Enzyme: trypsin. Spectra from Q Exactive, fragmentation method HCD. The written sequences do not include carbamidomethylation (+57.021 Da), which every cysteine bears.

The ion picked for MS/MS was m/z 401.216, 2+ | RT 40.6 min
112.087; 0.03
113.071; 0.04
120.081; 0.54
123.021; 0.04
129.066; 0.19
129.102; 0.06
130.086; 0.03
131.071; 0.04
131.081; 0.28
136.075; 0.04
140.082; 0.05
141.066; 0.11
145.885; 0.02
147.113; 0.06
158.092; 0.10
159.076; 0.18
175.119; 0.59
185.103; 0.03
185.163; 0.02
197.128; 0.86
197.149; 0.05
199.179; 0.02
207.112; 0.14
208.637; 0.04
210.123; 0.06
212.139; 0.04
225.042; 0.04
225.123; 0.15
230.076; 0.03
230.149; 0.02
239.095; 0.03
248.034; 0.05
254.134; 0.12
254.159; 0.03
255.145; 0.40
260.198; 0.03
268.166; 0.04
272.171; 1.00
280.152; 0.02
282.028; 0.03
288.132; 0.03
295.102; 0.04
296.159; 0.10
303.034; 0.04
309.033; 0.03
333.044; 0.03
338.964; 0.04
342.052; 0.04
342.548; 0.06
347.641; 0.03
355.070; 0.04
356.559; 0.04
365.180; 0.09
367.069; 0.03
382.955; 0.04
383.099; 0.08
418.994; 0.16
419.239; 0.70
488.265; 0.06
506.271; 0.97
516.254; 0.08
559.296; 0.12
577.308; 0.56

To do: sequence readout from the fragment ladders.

A precursor at m/z 401.216 with charge 2+ means a neutral mass of 800.417 Da.

Series: y; read from: C-terminus; start: water plus a proton (19.018):
y1 175.119: +156.101 = R
y2 272.171: +97.052 = P
y3 419.239: +147.068 = F
y4 506.271: +87.032 = S
y5 577.308: +71.037 = A
Subtracting the last y ion from MH+: 224.12 = residues left unassigned

b-ion series, N-terminus onward, starting at 1.007 (a proton):
b? 225.123: +224.116 = residues left unassigned
b? 296.159: +71.036 = A

Result: <224.116>ASFPR, incomplete where a mass is shown.

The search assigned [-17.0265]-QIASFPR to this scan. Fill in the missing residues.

224.116: [-17.0265]-QI, 224.116 by calculation
Calculated mass 800.418 Da; observed 800.417 Da.

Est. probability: 0.99
Fragment ions: 112.087: imm. R-17, 120.081: imm. F, 131.081: int(AS-28), 141.066: int(AS-18), 158.092: y(1)-17, 159.076: int(AS), 175.119: y(1), 197.128: a(2), 207.112: b(2)-18, 225.123: b(2), 254.159: y(2)-18, 255.145: y(2)-17, 268.166: a(3), 272.171: y(2), 280.152: y(5)-18^2+, 296.159: b(3), 365.180: b(4)-18, 419.239: y(3), 488.265: y(4)-18, 506.271: y(4), 559.296: y(5)-18, 577.308: y(5)